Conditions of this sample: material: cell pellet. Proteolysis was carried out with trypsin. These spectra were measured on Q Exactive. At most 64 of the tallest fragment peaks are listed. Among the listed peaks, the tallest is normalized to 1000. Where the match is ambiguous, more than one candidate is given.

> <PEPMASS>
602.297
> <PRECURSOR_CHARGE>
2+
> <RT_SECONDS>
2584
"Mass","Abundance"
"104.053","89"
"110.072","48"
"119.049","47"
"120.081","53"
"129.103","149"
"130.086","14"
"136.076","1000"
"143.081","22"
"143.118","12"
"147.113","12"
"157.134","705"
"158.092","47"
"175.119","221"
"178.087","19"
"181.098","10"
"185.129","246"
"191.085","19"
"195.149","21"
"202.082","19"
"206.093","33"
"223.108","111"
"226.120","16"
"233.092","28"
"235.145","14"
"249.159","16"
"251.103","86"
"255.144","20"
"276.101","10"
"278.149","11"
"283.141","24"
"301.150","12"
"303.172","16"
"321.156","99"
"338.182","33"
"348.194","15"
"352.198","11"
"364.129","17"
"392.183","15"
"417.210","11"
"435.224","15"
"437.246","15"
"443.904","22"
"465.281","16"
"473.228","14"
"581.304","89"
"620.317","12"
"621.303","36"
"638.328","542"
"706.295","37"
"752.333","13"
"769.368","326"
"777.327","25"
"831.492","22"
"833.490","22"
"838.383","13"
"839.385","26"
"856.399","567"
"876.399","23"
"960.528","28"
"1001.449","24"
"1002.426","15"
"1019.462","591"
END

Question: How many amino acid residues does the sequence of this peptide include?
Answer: Its length is 11 residues.

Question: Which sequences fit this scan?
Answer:
  AIYSMGGSVYR | secure

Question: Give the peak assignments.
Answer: 136.076 is Imm-Y, 157.134 is a2, 1019.462 is y9, 856.399 is y8, 638.328 is y6, 769.368 is y7, 185.129 is b2, 175.119 is y1, 223.108 is YS-CO internal, 321.156 is y2-NH3, 104.053 is Imm-M, 581.304 is y5, 251.103 is YS internal, 158.092 is y1-NH3, 621.303 is y6-NH3, 338.182 is y2, 233.092 is YS-H2O internal, 1001.449 is y9-H2O, 202.082 is GGS internal, 348.194 is b3, 435.224 is b4, 752.333 is y7-NH3, 838.383 is y8-H2O, 620.317 is y6-H2O, 301.150 is GGSV internal, 417.210 is b4-H2O, 276.101 is SMG internal

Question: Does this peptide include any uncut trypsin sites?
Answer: No.

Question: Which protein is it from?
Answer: Nucleoside hydrolase (FUT82_09765, A0A0B7GSZ1, Treponema phagedenis), residues 152 to 162.

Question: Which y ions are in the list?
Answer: y1, y2, y5, y6, y7, y8 and y9.

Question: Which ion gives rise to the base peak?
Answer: The ion Imm-Y accounts for m/z 136.076: the immonium ion of tyrosine.